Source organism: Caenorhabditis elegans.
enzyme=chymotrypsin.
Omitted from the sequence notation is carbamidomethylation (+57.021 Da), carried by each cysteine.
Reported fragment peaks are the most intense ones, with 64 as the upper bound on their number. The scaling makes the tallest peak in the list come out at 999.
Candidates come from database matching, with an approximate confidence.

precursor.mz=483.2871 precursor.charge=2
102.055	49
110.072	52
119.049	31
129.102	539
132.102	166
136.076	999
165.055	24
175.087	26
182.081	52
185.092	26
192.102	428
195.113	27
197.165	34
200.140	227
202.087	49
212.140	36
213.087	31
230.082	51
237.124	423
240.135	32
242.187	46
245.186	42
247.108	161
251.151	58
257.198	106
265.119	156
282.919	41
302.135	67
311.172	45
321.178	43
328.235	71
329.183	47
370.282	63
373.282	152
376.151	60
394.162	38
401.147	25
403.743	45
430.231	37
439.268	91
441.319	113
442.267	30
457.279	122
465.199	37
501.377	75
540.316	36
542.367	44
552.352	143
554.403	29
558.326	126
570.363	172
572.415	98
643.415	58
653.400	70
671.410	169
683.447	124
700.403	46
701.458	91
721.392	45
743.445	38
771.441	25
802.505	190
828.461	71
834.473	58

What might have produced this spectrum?
1) YTEAKKIL - 99%

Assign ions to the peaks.
132.102 y1 +L, 245.186 y2 +I, 373.282 y3 +K, 501.377 y4 +K, 572.415 y5 +A, 701.458 y6 +E, 802.505 y7 +T, 265.119 b2 +YT, 394.162 b3 +E, 465.199 b4 +A, 721.392 b6 +KK, 834.473 b7 +I, 683.447 y6-H2O, 247.108 b2-H2O, 376.151 b3-H2O, 237.124 a2, 200.140 internal AK, 242.187 internal KI, 257.198 internal KK, 302.135 internal TEA, 311.172 internal EAK-H2O, 328.235 internal AKK, 329.183 internal EAK, 370.282 internal KKI, 430.231 internal TEAK, 441.319 internal AKKI, 457.279 internal EAKK, 102.055 imm. E, 136.076 imm. Y

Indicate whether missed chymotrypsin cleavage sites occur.
1, after Y1.

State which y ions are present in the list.
y1, y2, y3, y4, y5, y6 and y7.